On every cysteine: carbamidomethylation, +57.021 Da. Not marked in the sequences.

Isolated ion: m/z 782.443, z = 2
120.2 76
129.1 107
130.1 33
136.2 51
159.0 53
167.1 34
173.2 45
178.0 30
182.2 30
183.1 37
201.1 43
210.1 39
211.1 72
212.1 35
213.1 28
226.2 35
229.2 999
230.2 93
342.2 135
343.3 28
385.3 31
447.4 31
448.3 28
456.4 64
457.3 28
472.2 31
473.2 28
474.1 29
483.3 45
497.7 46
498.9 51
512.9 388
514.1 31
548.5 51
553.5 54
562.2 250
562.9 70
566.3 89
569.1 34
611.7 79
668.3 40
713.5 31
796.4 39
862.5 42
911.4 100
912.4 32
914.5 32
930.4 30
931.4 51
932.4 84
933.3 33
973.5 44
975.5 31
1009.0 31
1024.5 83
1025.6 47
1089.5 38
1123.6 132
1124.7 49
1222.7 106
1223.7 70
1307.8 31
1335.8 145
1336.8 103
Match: VELVTLLSYVASNR (prob. 0.85); else anything else (prob. 0.15)
Share of listed intensity explained: 46%; Bonds covered: 5 of 13; Protein: Dynein regulatory complex protein 10 (IQCD, Q96DY2); Protein's organism: Homo sapiens
Fragment matches:
229.2 → b2
562.2 → y10^2+
1335.8 → y12
342.2 → b3
1123.6 → y10
1222.7 → y11
1336.8 → y12 isotope
211.1 → b2-H2O
1223.7 → y11 isotope
136.2 → Imm-Y
1124.7 → y10 isotope
201.1 → a2
796.4 → y7
447.4 → y4

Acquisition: Source organism: Homo sapiens. Sample details: material: cerebrospinal fluid; time: first demyelinating attack. Peptides were generated by digestion with trypsin. Source instrument: Orbitrap Fusion. Low-resolution MS/MS; allow 0.5 m/z on fragment masses.